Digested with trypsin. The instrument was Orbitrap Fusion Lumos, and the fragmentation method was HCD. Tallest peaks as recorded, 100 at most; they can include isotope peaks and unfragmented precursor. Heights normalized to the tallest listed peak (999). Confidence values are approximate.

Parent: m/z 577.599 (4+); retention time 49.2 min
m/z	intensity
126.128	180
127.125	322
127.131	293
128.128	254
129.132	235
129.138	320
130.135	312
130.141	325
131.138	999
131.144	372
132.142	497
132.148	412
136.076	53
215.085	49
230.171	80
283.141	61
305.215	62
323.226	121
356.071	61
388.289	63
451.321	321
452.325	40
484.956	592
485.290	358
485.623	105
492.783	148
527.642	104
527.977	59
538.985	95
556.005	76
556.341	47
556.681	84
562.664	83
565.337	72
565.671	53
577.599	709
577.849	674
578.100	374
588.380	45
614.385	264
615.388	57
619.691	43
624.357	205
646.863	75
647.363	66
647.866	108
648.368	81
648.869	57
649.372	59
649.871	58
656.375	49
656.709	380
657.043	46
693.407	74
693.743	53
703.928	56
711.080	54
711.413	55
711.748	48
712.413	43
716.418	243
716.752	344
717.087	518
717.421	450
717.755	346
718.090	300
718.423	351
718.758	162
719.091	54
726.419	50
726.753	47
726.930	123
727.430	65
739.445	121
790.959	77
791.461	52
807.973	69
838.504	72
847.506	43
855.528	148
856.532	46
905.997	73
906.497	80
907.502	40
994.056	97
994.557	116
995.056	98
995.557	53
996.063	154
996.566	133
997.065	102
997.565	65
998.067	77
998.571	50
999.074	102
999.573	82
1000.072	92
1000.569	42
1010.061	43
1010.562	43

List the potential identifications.
[+304.2071]-RMELK[+304.2071]ADQLYK[+304.2071]
Estimated confidence: high, 98%
Other possibilities: none close

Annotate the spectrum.
126.13	tag reporter
127.13	tag reporter
127.13	tag reporter
128.13	tag reporter
129.13	tag reporter
129.14	tag reporter
130.14	tag reporter
130.14	tag reporter
131.14	tag reporter
131.14	tag reporter
132.14	tag reporter
132.15	tag reporter
136.08	Imm-Y
305.22	whole tag
451.32	y1
452.33	y1 iso1
484.96	b7+++
485.29	b7+++ iso1
485.62	b7+++ iso2
527.64	b8+++
527.98	b8+++ iso1
565.34	b9+++
565.67	b9+++ iso1
577.60	p++++
577.85	p++++ iso1
578.10	p++++ iso2
614.39	y2
615.39	y2 iso1
619.69	b10+++
693.41	a3
726.93	b7++
727.43	b7++ iso1
790.96	b8++
791.46	b8++ iso1
838.50	y4-NH3
847.51	b9++
855.53	y4
856.53	y4 iso1

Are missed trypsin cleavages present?
2; cleavage was missed after R1 and K5.